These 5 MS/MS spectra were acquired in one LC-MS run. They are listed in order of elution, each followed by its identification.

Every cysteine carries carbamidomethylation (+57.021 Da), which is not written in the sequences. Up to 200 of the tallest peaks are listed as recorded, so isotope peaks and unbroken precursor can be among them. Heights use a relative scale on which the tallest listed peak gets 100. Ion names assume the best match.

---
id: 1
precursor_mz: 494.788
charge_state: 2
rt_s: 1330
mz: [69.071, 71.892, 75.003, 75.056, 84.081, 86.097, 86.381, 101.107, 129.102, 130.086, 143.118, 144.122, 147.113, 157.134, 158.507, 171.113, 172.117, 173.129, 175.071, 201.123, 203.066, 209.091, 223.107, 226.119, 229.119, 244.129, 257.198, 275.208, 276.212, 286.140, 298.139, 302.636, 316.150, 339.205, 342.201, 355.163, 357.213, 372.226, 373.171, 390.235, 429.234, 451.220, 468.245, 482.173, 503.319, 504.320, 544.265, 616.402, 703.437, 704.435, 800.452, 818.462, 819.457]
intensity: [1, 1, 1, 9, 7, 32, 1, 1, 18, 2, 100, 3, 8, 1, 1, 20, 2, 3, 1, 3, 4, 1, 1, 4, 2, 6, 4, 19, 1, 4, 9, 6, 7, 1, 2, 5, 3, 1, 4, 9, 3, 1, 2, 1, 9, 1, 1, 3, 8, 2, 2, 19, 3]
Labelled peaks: y1 (147.113) | y2 (275.208) | y3 (390.235) | y4 (503.319) | y5 (616.402) | y6 (703.437) | y7 (818.462) | b2 (171.113) | b3 (286.140) | b4 (373.171) | y1-H2O (129.102) | y1-NH3 (130.086) | y2-H2O (257.198) | y3-H2O (372.226) | y7-H2O (800.452) | b4-H2O (355.163) | b5-H2O (468.245) | a2 (143.118) | internal-SI-CO (173.129) | internal-DS-CO (175.071) | internal-SI (201.123) | internal-DS (203.066) | internal-ID (229.119) | internal-DK (244.129) | internal-IDS-H2O (298.139) | internal-IDS (316.150) | internal-IID (342.201) | internal-IDK (357.213) | internal-IDSI (429.234) | imm K-NH3 (84.081) | imm L/I (86.097) | imm K (101.107) | a2 13C (144.122) | b2 13C (172.117) | y2 13C (276.212) | y4 13C (504.320) | y6 13C (704.435)
Call: GIDSIIDKK
Est. probability: 99%
Mods: none
Elemental formula: C43H77N11O15
Matched intensity: 90%
Cleavages seen: 7 of 8
Protein match: Annexin (EmuJ_000041200, A0A087VWP5)
Position in protein: 191-199
Protein's organism: Echinococcus multilocularis

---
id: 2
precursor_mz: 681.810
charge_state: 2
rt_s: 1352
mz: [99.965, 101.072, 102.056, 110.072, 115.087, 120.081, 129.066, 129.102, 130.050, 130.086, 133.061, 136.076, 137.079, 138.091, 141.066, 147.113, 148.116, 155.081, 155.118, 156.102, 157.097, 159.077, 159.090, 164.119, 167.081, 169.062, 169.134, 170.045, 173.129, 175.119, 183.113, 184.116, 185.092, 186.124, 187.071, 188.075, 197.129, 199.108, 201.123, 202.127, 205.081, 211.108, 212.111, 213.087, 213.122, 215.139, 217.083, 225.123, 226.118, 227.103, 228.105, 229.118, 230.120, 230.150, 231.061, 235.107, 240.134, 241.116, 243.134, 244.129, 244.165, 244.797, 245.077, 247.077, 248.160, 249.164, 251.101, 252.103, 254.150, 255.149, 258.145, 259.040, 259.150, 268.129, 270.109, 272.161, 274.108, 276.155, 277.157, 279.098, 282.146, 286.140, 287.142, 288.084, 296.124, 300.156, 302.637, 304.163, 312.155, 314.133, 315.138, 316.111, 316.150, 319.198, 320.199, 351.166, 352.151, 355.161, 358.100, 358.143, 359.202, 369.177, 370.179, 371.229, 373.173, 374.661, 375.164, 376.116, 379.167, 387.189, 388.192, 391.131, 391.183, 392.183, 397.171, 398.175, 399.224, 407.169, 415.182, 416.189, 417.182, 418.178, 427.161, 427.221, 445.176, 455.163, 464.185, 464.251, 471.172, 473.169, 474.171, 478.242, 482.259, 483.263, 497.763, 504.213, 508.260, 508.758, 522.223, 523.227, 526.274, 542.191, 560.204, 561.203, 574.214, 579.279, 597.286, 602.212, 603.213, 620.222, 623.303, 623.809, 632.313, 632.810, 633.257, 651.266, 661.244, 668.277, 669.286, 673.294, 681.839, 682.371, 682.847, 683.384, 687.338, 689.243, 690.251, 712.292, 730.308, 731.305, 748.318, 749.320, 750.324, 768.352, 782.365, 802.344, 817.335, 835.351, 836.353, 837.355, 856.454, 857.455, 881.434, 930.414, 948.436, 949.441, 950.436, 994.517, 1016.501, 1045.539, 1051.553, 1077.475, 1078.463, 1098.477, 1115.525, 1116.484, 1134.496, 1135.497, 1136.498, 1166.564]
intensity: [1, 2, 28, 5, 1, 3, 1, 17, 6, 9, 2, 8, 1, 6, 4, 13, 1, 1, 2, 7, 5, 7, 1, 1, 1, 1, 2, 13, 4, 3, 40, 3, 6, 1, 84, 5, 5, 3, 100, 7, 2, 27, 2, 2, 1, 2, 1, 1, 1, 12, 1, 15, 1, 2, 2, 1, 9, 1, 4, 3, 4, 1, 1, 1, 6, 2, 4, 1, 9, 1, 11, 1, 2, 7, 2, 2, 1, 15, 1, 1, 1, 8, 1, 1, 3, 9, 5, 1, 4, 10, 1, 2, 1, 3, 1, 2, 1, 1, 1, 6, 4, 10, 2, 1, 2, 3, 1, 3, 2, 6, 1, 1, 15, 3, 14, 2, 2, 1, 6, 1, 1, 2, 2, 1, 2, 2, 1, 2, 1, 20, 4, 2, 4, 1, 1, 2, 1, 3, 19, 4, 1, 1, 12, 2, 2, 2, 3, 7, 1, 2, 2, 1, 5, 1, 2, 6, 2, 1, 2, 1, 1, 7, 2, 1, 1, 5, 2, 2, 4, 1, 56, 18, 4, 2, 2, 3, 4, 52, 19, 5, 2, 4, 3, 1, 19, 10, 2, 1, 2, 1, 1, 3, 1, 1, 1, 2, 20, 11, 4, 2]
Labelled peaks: y1 (147.113) | y2 (276.155) | y3 (391.183) | y4 (522.223) | y5 (651.266) | y6 (748.318) | y6 2+ (374.661) | y7 (835.351) | y7 2+ (418.178) | y8 (948.436) | y9 (1077.475) | y10 (1134.496) | b2 (229.118) | b3 (286.140) | b4 (415.182) | y1-H2O (129.102) | y1-NH3 (130.086) | y3-H2O (373.173) | y4-H2O (504.213) | y5-H2O (633.257) | y6-H2O (730.308) | y7-H2O (817.335) | y10-H2O (1116.484) | b2-H2O (211.108) | b3-H2O (268.129) | b4-H2O (397.171) | b6-H2O (597.286) | a1 (102.056) | a2 (201.123) | a3 (258.145) | a4 (387.189) | precursor-NH3 2+ (673.294) | internal-VG (157.097) | internal-GE-CO (159.077) | internal-SP-H2O (167.081) | internal-GE-H2O (169.062) | internal-SP (185.092) | internal-GE (187.071) | internal-PE-CO (199.108) | internal-EI-CO (215.139) | internal-DE-CO (217.083) | internal-EI-H2O (225.123) | internal-PE (227.103) | internal-EI (243.134) | internal-DE (245.077) | internal-MD (247.077) | internal-GEI-H2O (282.146) | internal-SPE-H2O (296.124) | internal-GEI (300.156) | internal-SPE (314.133) | internal-PEM (358.143) | internal-EMD (376.116) | internal-VGEI (399.224) | internal-EISP (427.221) | internal-SPEM (445.176) | internal-PEMD (473.169) | internal-PEMDE (602.212) | y1 13C (148.116) | internal-GE 13C (188.075) | a2 13C (202.127) | b2-H2O 13C (212.111) | internal-PE 13C (228.105) | b2 13C (230.120) | a3 13C (259.150) | y2 13C (277.157) | b3 13C (287.142) | internal-SPE 13C (315.138) | y6 2+ 13C (375.164) | a4 13C (388.192) | y3 13C (392.183) | b4-H2O 13C (398.175) | b4 13C (416.189) | internal-PEMD 13C (474.171) | y4 13C (523.227) | internal-PEMDE 13C (603.213) | y6-H2O 13C (731.305) | y6 13C (749.320) | y6 13C2 (750.324) | y7 13C (836.353) | y7 13C2 (837.355) | y8 13C (949.441) | y8 13C2 (950.436) | y10 13C (1135.497) | y10 13C2 (1136.498)
Call: EVGEISPEMDEK
Est. probability: 99%
Mods: none
Elemental formula: C56H91N13O24S
Matched intensity: 71%
Cleavages seen: 10 of 11
Protein match: ATP synthase subunit alpha (EmuJ_000720500, A0A068Y4E4)
Position in protein: 521-532
Protein's organism: Echinococcus multilocularis

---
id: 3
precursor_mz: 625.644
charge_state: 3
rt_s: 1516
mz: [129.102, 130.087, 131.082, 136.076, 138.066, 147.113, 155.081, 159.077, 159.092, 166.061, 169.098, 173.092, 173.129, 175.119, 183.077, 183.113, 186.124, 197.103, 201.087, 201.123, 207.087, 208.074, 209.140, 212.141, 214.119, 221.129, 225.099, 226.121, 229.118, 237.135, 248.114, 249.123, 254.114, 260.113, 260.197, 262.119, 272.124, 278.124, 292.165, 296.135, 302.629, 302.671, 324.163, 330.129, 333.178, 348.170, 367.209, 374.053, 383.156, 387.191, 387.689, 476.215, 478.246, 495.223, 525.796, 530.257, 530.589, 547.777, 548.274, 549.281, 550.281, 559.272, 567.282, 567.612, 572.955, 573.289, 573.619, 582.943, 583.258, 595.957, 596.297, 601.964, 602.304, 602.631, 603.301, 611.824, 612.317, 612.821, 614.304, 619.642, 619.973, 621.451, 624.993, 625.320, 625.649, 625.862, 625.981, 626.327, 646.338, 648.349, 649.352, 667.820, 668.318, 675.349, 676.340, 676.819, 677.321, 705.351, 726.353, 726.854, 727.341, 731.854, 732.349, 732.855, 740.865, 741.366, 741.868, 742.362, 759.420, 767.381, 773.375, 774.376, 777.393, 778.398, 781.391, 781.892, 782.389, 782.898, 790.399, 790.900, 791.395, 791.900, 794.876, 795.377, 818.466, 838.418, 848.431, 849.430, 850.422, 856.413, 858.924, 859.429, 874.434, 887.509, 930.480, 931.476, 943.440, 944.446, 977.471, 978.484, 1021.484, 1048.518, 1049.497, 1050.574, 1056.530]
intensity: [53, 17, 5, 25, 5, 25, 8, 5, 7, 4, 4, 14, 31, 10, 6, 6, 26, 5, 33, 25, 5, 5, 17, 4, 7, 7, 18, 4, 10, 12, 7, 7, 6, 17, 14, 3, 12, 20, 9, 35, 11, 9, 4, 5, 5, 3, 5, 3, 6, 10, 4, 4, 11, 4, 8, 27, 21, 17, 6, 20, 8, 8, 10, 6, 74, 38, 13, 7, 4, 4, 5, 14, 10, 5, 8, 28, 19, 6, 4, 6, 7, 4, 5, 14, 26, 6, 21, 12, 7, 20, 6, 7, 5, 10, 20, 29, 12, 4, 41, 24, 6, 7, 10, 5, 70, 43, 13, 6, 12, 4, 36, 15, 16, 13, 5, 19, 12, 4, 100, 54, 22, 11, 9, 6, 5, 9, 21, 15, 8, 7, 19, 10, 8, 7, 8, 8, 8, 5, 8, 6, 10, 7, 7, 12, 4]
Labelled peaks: y1 (147.113) | y3 (333.178) | y6 (767.381) | y7 (838.418) | y10 2+ (611.824) | y11 2+ (676.340) | y12 2+ (740.865) | y13 2+ (790.399) | y14 2+ (858.924) | y14 3+ (572.955) | y15 3+ (601.964) | b2 (159.077) | b3 (296.135) | y1-H2O (129.102) | y1-NH3 (130.087) | y11-NH3 2+ (667.820) | y12-H2O 2+ (731.854) | y12-NH3 2+ (732.349) | y13-H2O 2+ (781.391) | y13-NH3 2+ (781.892) | y14-NH3 2+ (850.422) | b3-H2O (278.124) | b15-NH3 2+ (856.413) | a2 (131.082) | precursor-H2O 3+ (619.642) | precursor 3+ (625.649) | internal-HVEE (495.223) | y14 3+ 13C (573.289) | y14 3+ 13C2 (573.619) | y15 3+ 13C (602.304) | precursor-H2O 3+ 13C (619.973) | precursor 3+ 13C (625.981) | y11-NH3 2+ 13C (668.318) | y12-NH3 2+ 13C (732.855) | y12 2+ 13C (741.366) | y12 2+ 13C2 (741.868) | y13-NH3 2+ 13C (782.389) | y13 2+ 13C (790.900) | y13 2+ 13C2 (791.395) | y13 2+ 13C3 (791.900) | y14 2+ 13C (859.429)
Call: ASHVEELRDAMFRGEK
Est. probability: 99%
Mods: none
Elemental formula: C79H127N25O26S
Matched intensity: 44%
Cleavages seen: 10 of 15
Protein match: Glucose-6-phosphate isomerase (PGI, A7LKP5)
Position in protein: 66-81
Protein's organism: Echinococcus multilocularis

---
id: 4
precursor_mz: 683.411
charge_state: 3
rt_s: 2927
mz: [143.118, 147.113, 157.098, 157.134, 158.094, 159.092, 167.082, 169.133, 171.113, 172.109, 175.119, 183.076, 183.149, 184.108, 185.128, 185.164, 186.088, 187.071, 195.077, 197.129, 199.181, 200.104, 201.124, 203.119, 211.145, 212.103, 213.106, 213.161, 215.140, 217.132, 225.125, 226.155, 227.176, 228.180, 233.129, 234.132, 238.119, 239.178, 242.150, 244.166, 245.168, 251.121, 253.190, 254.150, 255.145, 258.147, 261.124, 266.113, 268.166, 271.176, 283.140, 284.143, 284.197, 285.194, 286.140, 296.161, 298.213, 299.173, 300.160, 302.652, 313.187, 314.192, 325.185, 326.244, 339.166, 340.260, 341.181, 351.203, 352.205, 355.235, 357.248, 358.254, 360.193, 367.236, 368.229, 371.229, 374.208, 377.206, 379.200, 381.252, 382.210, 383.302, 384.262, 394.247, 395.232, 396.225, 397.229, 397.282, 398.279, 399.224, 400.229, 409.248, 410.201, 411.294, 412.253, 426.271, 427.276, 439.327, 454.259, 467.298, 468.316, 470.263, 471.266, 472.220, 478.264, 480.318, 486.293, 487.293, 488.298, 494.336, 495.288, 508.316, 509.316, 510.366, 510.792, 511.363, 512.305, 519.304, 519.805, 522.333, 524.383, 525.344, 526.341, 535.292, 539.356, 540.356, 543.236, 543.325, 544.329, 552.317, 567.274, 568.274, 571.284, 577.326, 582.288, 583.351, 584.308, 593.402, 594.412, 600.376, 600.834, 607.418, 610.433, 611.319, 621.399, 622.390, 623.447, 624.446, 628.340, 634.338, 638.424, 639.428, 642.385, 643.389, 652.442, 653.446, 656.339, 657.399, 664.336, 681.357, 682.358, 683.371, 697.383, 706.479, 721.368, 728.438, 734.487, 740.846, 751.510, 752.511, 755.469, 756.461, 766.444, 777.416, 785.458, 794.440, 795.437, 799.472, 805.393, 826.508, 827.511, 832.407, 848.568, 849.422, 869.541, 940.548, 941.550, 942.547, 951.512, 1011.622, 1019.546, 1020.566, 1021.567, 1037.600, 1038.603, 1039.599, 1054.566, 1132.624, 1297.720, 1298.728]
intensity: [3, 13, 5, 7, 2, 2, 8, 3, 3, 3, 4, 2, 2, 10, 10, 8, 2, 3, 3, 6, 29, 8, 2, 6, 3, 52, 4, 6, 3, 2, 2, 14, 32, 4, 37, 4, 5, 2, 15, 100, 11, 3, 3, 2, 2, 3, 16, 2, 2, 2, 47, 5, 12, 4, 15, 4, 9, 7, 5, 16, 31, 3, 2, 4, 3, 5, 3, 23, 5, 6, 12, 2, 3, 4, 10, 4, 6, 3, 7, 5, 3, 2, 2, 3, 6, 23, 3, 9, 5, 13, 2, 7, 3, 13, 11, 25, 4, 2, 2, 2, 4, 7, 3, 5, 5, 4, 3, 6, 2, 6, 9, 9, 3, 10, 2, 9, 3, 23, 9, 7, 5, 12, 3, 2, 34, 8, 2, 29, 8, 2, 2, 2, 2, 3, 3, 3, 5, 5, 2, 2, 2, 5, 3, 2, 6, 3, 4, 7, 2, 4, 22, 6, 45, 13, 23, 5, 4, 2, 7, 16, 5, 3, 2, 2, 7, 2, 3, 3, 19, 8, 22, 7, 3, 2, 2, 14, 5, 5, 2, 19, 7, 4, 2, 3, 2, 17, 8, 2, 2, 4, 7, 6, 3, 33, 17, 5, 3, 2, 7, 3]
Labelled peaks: y1 (147.113) | y2 (244.166) | y3 (357.248) | y4 (486.293) | y6 (642.385) | y7 (755.469) | y8 (826.508) | y9 (940.548) | y10 (1037.600) | y10 2+ (519.304) | y11 2+ (600.834) | y12 (1297.720) | b2 (227.176) | b3 (340.260) | b4 (468.316) | b5 (539.356) | b6 (652.442) | b7 (751.510) | b8 (848.568) | b9 (1011.622) | y2-H2O (226.155) | y6-NH3 2+ (313.187) | y10-NH3 (1020.566) | y10-NH3 2+ (510.792) | b5-NH3 (522.333) | b7-NH3 (734.487) | a2 (199.181) | a5 (511.363) | a6 (624.446) | internal-PNA (283.140) | internal-ALV (284.197) | internal-VGE (286.140) | internal-NAI (299.173) | internal-LIQ (355.235) | internal-VPY (360.193) | internal-ALVP (381.252) | internal-PNAI (396.225) | internal-IVGE (399.224) | internal-QALV (412.253) | internal-LIQA (426.271) | internal-PYPN (472.220) | internal-PNAIVG (552.317) | internal-PYPNAI (656.339) | b2 13C (228.180) | y2 13C (245.168) | internal-PNA 13C (284.143) | y3 13C (358.254) | internal-PNAI 13C (397.229) | internal-IVGE 13C (400.229) | internal-LIQA 13C (427.276) | y10 2+ 13C (519.805) | b5 13C (540.356) | y6 13C (643.389) | b6 13C (653.446) | b7 13C (752.511) | y8 13C (827.511) | y9 13C (941.550) | y9 13C2 (942.547) | y10-NH3 13C (1021.567) | y10 13C (1038.603) | y10 13C2 (1039.599) | y12 13C (1298.728)
Call: LLIQALVPYPNAIVGEIPK
Est. probability: 99%
Mods: none
Elemental formula: C98H162N22O25
Matched intensity: 51%
Cleavages seen: 16 of 18
Protein match: Annexin (EmuJ_000330300, A0A068XXM5)
Position in protein: 266-284
Protein's organism: Echinococcus multilocularis
Further peaks fit a co-eluting peptide: FMALNDLIIGIQSGSLTEK, charge 3, m/z 684.03; its peaks: y3 (377.206) | y6 (634.338) | b7 (805.393) | y10 (1019.546) | y11 (1132.624)

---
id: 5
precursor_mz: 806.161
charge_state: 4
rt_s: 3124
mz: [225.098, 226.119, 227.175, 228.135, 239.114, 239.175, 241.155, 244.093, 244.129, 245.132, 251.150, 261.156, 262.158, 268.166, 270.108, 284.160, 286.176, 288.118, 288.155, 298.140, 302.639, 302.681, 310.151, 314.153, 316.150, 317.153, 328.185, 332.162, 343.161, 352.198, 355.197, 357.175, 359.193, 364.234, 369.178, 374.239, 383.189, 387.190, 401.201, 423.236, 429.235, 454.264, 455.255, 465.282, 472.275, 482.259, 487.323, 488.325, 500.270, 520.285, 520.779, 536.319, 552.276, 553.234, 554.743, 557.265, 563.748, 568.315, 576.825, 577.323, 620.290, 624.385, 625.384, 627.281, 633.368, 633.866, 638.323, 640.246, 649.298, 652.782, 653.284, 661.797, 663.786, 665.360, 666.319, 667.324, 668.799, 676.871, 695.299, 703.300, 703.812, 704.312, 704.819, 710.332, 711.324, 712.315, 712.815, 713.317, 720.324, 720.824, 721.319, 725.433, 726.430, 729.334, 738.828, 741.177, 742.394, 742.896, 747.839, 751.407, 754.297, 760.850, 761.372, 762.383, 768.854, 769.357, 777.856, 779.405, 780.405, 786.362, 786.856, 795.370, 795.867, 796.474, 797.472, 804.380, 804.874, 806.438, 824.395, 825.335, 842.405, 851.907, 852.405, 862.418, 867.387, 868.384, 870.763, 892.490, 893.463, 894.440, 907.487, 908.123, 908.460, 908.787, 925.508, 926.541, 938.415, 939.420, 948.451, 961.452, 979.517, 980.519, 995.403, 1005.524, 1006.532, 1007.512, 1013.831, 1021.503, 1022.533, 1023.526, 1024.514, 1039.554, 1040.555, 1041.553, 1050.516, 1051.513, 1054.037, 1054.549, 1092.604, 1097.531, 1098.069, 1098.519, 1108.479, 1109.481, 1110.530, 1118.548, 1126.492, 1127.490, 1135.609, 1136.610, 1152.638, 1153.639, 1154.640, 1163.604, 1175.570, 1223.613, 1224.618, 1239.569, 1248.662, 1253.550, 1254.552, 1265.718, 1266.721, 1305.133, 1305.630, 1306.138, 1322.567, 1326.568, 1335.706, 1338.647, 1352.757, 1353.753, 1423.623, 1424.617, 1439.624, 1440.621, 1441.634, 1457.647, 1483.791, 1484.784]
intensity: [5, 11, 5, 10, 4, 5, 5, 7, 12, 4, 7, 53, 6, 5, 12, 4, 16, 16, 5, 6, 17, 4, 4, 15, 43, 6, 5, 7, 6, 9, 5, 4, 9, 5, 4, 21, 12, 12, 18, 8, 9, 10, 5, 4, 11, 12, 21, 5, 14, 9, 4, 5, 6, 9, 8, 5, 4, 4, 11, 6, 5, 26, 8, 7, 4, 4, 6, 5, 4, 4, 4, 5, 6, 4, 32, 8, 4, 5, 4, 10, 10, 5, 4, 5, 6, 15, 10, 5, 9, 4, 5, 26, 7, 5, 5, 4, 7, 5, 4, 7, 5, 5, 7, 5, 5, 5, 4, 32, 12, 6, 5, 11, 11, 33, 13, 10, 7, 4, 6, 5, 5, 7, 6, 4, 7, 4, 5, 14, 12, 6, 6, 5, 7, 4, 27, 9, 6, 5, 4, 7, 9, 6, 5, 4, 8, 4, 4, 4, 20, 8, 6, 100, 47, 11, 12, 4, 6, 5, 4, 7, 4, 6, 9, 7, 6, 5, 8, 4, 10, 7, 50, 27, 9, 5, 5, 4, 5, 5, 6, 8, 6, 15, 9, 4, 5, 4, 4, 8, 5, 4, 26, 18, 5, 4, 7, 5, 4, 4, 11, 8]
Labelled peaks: y2 (261.156) | y3 (374.239) | y4 (487.323) | y5 (624.385) | y6 (725.433) | y7 (796.474) | y8 (925.508) | y9 (1039.554) | y9 2+ (520.285) | y10 (1152.638) | y10 2+ (576.825) | y11 (1265.718) | y11 2+ (633.368) | y12 (1352.757) | y12 2+ (676.871) | y13 (1483.791) | y13 2+ (742.394) | y19 2+ (1054.037) | y23 2+ (1305.133) | y24 3+ (908.123) | b3 (286.176) | b4 (401.201) | b5 (500.270) | y2-NH3 (244.129) | y8-H2O (907.487) | y9-NH3 (1022.533) | y10-NH3 (1135.609) | y10-NH3 2+ (568.315) | y12-NH3 (1335.706) | b3-H2O (268.166) | b4-H2O (383.189) | b5-H2O (482.259) | b10-H2O (1097.531) | b10-NH3 (1098.519) | b13-H2O 2+ (710.332) | b14-H2O 2+ (760.850) | b15-H2O 2+ (804.380) | a5 (472.275) | internal-SH (225.098) | internal-LI (227.175) | internal-LN (228.135) | internal-TH (239.114) | internal-NE (244.093) | internal-LM (245.132) | internal-HL (251.150) | internal-ATD-H2O (270.108) | internal-ATD (288.118) | internal-TDV-H2O (298.140) | internal-ATH (310.151) | internal-SLM-H2O (314.153) | internal-TDV (316.150) | internal-DVL (328.185) | internal-SLM (332.162) | internal-LND (343.161) | internal-THL (352.198) | internal-INE (357.175) | internal-HLI (364.234) | internal-ATDV (387.190) | internal-ATHL (423.236) | internal-TDVL (429.235) | internal-THLI (465.282) | y2 13C (262.158) | internal-TDV 13C (317.153) | y4 13C (488.325) | y10 2+ 13C (577.323) | y5 13C (625.384) | y11 2+ 13C (633.866) | y13 2+ 13C (742.896) | y7 13C (797.472) | y24 3+ 13C (908.460) | y24 3+ 13C2 (908.787) | y9 13C (1040.555) | y9 13C2 (1041.553) | y10-NH3 13C (1136.610) | y10 13C (1153.639) | y10 13C2 (1154.640) | y11 13C (1266.721) | y23 2+ 13C (1305.630) | y23 2+ 13C2 (1306.138) | y12 13C (1353.753) | y13 13C (1484.784)
Call: LATDVLNDWSHNATSLMSLINEATHLINK
Est. probability: 99%
Mods: none
Elemental formula: C140H225N39O46S
Matched intensity: 58%
Cleavages seen: 17 of 28
Protein match: 26S proteasome non ATPase regulatory subunit 12 (EmuJ_000421800, A0A068Y1P4)
Position in protein: 407-435
Protein's organism: Echinococcus multilocularis

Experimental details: The sample was obtained from Echinococcus multilocularis. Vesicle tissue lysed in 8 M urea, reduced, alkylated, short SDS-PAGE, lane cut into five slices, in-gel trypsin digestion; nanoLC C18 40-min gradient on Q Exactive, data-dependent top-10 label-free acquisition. Experimental condition: material: metacestode vesicle tissue; method: nanoLC C18, Q Exactive, data-dependent label-free. Digested with trypsin. Note that fragmentation was by HCD.